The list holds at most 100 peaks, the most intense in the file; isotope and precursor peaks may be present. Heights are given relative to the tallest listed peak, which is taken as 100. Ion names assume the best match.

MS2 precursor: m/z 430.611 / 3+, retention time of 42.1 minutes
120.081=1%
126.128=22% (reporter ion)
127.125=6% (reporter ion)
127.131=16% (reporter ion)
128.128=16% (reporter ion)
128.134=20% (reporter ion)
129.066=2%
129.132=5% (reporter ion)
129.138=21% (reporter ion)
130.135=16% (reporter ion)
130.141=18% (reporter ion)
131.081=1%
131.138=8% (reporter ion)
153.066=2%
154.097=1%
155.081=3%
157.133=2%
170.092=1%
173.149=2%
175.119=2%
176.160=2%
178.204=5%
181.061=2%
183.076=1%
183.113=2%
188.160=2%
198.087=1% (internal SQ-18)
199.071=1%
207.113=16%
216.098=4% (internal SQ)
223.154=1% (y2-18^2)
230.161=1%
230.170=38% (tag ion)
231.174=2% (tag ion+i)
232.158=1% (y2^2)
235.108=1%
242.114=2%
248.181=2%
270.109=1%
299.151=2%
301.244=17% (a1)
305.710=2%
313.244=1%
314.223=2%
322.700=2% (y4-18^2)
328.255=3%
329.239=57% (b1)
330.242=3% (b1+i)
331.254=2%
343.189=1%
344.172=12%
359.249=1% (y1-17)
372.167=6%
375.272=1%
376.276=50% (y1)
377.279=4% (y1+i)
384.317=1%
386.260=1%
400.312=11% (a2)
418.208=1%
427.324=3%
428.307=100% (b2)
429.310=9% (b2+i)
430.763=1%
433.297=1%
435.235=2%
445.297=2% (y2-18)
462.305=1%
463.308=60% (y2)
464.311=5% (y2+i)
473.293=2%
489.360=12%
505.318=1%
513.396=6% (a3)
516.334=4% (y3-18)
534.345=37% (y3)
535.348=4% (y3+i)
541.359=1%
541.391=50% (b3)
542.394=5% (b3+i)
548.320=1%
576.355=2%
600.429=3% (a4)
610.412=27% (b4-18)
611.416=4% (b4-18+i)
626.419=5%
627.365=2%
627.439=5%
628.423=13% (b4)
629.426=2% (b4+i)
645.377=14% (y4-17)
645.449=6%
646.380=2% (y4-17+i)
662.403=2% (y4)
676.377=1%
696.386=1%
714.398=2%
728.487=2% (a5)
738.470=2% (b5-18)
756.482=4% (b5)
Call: [TMT6plex]-VVLSQASK[TMT6plex]
Reliability: 99%
Modified residues: a TMT 6/10/11-plex tag on the N-terminus and a TMT 6/10/11-plex tag on K8
Chemical formula: C52[13C]8H106N12[15N]2O16
Share of listed intensity explained: 83%
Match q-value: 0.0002
Protein's organism: Mus musculus
Order not shown by the fragments: none

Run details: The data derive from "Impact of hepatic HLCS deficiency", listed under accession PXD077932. The material is from Mus musculus. The sample: run type: fraction series; material: liver; genotype: Hlcs floxed; time: 24 h fasted; tmt mix: eGFP-injected control and iCre-injected Hlcs liver knockout; fraction: 11. Protease for the digest: trypsin. Instrument used: Orbitrap Fusion Lumos. Fragmentation used: HCD.